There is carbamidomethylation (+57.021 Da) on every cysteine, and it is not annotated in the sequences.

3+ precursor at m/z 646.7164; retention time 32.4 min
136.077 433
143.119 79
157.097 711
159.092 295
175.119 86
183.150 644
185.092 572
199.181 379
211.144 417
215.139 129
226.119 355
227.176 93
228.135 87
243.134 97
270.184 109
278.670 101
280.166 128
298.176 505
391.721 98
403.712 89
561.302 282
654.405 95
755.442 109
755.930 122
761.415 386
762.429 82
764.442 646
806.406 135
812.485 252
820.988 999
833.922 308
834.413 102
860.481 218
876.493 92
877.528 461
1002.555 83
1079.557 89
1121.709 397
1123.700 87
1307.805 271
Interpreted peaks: y1 +R = 175.12, y10 = 1121.71, y11 +W = 1307.81, y11(2+) = 654.41, y13(2+) +GY = 764.44, y14(2+) +L = 820.99, y15(2+) +I = 877.53, b2 +SP = 185.09, b3 +I = 298.18, y13-H2O(2+) = 755.44, y13-NH3(2+) = 755.93, y14-NH3(2+) = 812.49, b3-H2O = 280.17, a2 = 157.10, a3 = 270.18, int. PI-CO = 183.15, int. IL-CO = 199.18, int. PI = 211.14, int. QP = 226.12, int. IL = 227.18, int. VQ = 228.14, imm. Y = 136.08, imm. W = 159.09
Peptide: SPILGYWKIKGLVQPT[Dehydrated]R (35%)

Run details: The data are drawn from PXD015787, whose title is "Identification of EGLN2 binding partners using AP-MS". The analysed material came from Homo sapiens. Recorded for this sample: material: cell lysate GST pull-down; extract: GST affinity purification, tryptic peptides. The protease here was trypsin. Which instrument and fragmentation? Q Exactive and HCD.